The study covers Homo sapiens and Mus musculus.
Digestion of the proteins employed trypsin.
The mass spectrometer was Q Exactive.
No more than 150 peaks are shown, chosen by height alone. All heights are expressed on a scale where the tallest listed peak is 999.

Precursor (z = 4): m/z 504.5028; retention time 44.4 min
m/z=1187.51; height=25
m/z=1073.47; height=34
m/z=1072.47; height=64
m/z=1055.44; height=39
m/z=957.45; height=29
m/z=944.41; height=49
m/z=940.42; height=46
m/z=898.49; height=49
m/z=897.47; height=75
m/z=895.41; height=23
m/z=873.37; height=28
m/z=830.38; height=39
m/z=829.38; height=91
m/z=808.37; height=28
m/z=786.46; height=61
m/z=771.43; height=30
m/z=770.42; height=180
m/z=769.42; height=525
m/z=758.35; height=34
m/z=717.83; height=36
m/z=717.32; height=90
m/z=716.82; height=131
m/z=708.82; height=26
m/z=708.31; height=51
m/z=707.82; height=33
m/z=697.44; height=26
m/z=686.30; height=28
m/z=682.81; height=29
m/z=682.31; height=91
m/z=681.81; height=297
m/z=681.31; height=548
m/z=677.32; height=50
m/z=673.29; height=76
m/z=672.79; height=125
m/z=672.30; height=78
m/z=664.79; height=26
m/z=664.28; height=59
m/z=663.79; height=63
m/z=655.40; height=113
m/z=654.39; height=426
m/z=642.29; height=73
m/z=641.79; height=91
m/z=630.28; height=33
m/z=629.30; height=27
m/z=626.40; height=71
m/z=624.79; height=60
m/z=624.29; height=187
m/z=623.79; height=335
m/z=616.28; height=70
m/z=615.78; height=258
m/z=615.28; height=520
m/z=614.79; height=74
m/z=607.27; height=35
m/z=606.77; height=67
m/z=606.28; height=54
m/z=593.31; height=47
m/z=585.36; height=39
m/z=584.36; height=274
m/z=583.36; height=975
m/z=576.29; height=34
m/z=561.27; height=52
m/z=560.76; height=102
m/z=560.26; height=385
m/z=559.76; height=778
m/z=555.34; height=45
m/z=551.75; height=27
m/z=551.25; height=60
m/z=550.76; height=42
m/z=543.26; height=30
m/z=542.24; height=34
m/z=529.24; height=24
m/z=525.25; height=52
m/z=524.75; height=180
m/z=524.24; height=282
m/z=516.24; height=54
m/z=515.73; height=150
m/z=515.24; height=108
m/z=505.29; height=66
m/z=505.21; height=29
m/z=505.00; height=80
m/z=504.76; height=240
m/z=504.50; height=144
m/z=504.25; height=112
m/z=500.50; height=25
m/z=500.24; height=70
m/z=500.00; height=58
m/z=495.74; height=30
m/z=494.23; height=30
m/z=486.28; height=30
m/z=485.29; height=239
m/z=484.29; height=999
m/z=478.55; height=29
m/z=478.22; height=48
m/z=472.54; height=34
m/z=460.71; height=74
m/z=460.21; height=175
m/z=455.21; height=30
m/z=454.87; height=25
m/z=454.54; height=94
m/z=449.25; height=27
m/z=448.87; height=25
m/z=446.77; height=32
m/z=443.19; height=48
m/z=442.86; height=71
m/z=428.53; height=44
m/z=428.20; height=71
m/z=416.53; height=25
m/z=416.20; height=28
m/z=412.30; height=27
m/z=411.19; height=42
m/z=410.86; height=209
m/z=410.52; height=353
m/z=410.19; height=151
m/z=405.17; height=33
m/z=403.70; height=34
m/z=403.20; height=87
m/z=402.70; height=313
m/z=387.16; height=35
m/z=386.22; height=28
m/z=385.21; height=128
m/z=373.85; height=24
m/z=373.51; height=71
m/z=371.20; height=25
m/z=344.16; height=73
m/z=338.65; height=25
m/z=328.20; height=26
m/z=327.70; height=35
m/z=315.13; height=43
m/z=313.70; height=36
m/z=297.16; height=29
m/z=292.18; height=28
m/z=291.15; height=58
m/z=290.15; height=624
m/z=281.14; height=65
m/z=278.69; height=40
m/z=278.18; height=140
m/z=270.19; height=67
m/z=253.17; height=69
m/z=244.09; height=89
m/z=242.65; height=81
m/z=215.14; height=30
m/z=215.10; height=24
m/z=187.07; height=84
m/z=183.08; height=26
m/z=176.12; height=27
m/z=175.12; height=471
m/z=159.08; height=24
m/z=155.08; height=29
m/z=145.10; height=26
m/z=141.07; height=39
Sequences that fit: {"LLVEQADQGAFFGEEKSF": 0.60, "another sequence or form": 0.40}
Measured neutral mass: 2013.982 Da
Ions assigned:
y8^2 495.74
y10^2 559.76
y11^2 623.79
y12^2 681.31
y13^2 716.82
b5 583.36
b6 654.39
b7 769.42
b8 897.47
y10-18^2 550.76
y10-17^2 551.25
y11-18^2 614.79
y11-17^2 615.28
y12-18^2 672.30
y12-17^2 672.79
y13-18^2 707.82
y13-17^2 708.31
p-18^4 500.00
p-17^4 500.24
p^4 504.50
int AD-28 159.08
int AD 187.07
int DQ 244.09
int QAD 315.13
int QADQ 443.19
p-17^4 iso1 500.50
p^4 iso1 504.76
p^4 iso2 505.00
y10-17^2 iso1 551.75
y10^2 iso1 560.26
y10^2 iso2 560.76
b5 iso1 584.36
b5 iso2 585.36
y11-17^2 iso1 615.78
y11-17^2 iso2 616.28
y11^2 iso1 624.29
y11^2 iso2 624.79
b6 iso1 655.40
y12-17^2 iso1 673.29
y12^2 iso1 681.81
y12^2 iso2 682.31
y12^2 iso3 682.81
y13-17^2 iso1 708.82
y13^2 iso1 717.32
y13^2 iso2 717.83
b7 iso1 770.42
b7 iso2 771.43